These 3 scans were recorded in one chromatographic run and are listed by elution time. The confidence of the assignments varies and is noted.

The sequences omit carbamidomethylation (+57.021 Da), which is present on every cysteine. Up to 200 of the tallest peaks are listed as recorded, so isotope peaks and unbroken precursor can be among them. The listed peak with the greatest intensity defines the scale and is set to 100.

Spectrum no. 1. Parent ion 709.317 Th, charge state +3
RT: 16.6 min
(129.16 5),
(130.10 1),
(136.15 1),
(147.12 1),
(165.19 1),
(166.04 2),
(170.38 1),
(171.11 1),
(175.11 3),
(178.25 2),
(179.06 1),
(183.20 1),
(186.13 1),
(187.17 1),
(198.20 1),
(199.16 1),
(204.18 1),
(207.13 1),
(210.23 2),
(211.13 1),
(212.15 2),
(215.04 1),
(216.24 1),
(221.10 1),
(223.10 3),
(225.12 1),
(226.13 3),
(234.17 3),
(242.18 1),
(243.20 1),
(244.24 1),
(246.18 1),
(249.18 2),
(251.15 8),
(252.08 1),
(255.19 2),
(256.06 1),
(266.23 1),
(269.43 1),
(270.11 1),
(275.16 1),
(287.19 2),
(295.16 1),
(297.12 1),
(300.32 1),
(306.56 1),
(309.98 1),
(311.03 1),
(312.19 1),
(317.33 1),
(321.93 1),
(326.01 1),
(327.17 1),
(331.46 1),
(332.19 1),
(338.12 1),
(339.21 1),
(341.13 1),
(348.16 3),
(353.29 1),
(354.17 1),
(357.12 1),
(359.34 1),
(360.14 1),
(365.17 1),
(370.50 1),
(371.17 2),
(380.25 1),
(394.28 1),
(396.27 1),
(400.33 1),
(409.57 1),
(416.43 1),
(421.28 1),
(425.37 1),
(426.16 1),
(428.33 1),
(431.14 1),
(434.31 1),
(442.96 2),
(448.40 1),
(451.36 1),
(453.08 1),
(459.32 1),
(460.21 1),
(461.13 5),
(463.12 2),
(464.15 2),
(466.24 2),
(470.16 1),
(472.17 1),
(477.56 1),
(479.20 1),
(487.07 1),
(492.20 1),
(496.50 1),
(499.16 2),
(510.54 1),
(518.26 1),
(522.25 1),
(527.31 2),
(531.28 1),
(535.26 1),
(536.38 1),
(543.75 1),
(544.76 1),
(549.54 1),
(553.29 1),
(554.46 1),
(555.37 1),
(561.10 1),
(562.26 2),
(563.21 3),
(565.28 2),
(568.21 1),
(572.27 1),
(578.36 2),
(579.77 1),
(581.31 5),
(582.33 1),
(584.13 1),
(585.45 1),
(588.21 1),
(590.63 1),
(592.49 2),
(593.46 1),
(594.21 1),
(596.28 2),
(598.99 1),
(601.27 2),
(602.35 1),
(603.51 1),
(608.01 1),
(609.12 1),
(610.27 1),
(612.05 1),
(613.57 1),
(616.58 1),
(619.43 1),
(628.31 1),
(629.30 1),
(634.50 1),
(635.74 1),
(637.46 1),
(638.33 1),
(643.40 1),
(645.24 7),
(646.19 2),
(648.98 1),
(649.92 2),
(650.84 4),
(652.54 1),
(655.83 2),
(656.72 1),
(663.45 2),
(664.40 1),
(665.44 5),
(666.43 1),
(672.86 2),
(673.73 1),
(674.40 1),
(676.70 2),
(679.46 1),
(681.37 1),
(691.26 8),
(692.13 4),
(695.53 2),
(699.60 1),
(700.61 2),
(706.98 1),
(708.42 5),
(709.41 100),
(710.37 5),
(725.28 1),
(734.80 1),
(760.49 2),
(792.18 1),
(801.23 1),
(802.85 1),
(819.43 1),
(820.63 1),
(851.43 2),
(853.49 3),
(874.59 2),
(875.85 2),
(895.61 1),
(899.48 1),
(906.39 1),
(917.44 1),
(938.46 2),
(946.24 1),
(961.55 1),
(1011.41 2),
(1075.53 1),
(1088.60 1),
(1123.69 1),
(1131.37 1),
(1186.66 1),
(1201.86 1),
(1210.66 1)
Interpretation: LHSSPQMAAQHNM[Oxidation]VDDGSGK
Confidence: weak
Competing matches: LHSSPQM[Oxidation]AAQHNMVDDGSGK - weak
The site of the modification is ambiguous.
Assigned peaks, taking the likeliest candidate: 147.12: y1+ | 204.18: y2+ | 348.16: y4+ | 463.12: y5+ | 578.36: y6+ | 1075.53: y10+ | 851.43: y16++ | 251.15: b2+ | 338.12: b3+ | 522.25: b5+ | 129.16: y1-H2O+ | 223.10: a2+

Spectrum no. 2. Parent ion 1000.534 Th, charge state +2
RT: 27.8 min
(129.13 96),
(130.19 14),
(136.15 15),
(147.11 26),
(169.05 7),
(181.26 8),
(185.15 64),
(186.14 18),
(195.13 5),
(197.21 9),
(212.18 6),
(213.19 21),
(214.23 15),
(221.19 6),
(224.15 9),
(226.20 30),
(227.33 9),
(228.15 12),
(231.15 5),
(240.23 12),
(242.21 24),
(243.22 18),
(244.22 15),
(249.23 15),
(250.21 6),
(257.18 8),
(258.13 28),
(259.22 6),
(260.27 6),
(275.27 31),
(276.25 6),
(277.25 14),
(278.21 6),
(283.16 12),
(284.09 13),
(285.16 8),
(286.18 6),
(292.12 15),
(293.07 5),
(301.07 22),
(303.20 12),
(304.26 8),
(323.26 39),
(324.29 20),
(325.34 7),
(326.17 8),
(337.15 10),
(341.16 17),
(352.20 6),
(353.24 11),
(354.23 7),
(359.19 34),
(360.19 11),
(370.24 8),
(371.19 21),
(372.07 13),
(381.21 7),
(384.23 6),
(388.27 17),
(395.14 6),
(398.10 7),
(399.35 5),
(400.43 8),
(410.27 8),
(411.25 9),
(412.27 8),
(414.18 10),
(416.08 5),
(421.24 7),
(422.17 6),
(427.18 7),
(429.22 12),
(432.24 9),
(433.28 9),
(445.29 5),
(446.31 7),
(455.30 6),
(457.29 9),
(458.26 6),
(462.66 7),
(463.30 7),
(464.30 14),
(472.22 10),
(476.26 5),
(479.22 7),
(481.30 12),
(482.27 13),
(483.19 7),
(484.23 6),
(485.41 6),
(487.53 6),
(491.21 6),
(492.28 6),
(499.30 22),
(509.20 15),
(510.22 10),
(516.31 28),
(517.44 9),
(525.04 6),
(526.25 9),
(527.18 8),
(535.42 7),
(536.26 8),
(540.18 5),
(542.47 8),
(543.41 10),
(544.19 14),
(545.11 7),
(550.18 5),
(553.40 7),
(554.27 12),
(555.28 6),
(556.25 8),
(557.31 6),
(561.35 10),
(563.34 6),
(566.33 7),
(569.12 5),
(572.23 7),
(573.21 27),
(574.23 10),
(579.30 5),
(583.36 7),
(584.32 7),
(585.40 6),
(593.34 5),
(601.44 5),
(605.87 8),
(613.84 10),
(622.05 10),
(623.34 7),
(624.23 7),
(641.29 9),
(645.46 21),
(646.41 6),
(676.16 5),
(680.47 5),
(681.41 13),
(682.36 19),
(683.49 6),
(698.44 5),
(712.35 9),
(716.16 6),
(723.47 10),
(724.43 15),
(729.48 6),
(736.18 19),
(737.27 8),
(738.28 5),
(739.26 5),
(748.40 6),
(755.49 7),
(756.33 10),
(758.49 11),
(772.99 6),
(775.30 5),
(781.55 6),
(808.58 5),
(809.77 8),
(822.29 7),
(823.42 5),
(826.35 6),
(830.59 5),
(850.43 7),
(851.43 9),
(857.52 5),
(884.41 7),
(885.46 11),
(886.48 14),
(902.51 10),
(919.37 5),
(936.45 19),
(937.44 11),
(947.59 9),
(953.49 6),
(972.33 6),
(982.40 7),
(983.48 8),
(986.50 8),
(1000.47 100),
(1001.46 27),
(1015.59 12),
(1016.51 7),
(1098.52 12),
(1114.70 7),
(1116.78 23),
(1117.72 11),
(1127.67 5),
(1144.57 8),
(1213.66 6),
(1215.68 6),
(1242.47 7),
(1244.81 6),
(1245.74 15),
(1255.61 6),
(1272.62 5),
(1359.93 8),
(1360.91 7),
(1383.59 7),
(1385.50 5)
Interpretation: LVQGDQDKTEQLEQLKK
Confidence: very strong
Molecular formula: C85H146N24O31; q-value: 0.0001
Assigned peaks: 147.11: y1+ | 275.27: y2+ | 388.27: y3+ | 516.31: y4+ | 645.46: y5+ | 758.49: y6+ | 886.48: y7+ | 1015.59: y8+ | 1116.78: y9+ | 1244.81: y10+ | 213.19: b2+ | 341.16: b3+ | 641.29: b6+ | 756.33: b7+ | 884.41: b8+ | 1114.70: b10+ | 129.13: y1-H2O+ | 195.13: b2-H2O+ | 323.26: b3-H2O+ | 381.21: b4-NH3+ | 623.34: b6-H2O+ | 185.15: a2+ | 370.24: a4+ or y3-H2O+ | 517.44: y4+ isotope | 646.41: y5+ isotope | 1016.51: y8+ isotope | 1117.72: y9+ isotope

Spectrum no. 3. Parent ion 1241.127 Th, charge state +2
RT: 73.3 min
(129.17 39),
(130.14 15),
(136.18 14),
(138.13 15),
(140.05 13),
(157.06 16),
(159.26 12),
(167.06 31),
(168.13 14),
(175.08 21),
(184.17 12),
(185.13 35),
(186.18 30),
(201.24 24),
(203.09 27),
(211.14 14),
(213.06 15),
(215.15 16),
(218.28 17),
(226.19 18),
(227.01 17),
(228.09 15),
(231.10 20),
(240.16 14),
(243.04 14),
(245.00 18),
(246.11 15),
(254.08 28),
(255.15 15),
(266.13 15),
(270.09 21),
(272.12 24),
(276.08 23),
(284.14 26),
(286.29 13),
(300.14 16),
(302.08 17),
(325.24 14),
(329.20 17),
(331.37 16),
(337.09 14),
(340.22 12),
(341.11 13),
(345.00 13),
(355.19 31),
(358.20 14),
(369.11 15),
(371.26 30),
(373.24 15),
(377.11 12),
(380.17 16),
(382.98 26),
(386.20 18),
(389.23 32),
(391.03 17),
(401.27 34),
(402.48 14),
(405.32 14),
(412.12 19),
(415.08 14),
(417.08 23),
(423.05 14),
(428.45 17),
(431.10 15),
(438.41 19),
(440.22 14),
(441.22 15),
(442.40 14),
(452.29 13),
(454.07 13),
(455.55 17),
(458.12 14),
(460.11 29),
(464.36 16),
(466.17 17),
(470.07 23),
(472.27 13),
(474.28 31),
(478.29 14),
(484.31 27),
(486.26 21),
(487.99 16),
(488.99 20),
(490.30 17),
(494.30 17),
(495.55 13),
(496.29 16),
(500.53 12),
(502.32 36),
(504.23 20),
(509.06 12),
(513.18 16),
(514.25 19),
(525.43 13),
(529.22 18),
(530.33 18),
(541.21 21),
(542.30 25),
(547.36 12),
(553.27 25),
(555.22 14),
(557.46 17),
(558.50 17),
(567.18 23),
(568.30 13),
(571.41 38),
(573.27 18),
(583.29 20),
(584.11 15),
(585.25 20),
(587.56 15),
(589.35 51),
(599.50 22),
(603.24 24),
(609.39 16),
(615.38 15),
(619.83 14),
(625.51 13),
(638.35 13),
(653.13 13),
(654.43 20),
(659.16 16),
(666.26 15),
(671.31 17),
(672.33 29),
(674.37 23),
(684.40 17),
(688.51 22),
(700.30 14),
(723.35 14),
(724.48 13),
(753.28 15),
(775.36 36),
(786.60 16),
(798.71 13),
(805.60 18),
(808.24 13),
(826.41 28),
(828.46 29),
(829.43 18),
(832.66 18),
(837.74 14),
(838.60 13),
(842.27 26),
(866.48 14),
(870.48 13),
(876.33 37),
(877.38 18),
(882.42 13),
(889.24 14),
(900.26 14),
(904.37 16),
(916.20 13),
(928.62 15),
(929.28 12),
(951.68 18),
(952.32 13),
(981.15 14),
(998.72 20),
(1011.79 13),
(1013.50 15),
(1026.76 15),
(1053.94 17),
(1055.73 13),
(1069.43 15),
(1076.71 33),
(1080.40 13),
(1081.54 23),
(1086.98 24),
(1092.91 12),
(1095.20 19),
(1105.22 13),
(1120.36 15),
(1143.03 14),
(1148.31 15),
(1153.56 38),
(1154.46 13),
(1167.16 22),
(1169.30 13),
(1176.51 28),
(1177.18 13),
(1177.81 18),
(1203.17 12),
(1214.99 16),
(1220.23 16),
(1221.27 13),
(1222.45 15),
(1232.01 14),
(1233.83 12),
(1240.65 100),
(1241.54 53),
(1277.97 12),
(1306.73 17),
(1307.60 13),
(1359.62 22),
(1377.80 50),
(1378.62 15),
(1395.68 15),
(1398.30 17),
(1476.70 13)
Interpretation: TTEGITSDSLVAETSITSVEELAK
Confidence: very strong
Molecular formula: C104H177N25O44; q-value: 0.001
Assigned peaks: 218.28: y2+ | 331.37: y3+ | 589.35: y5+ | 688.51: y6+ | 775.36: y7+ | 876.33: y8+ | 1076.71: y10+ | 1177.81: y11+ | 1306.73: y12+ | 1377.80: y13+ | 1476.70: y14+ | 203.09: b2+ | 389.23: b4+ | 502.32: b5+ | 603.24: b6+ | 175.08: a2+ | 1232.01: precursor-H2O++ | 877.38: y8+ isotope | 1307.60: y12+ isotope | 1378.62: y13+ isotope

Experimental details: The sample derives from Homo sapiens. Cells lysed in T-PER with sonication, FASP trypsin digestion, high-pH reversed-phase tip fractionation into six fractions; nanoLC C18 80-min gradient on Orbitrap Fusion Lumos, DDA with HCD and ion-trap MS2. Sample details: run type: fraction series; strain: HCCLM3; material: cultured cells; health: hepatocellular carcinoma; medium: DMEM with 10% fetal bovine serum; extract: whole-cell lysate tryptic peptides, high-pH reversed-phase fractionated; fraction: 3. Digest: trypsin. Fragmented by HCD. Fragments were measured at unit resolution, so match them within 0.5 m/z.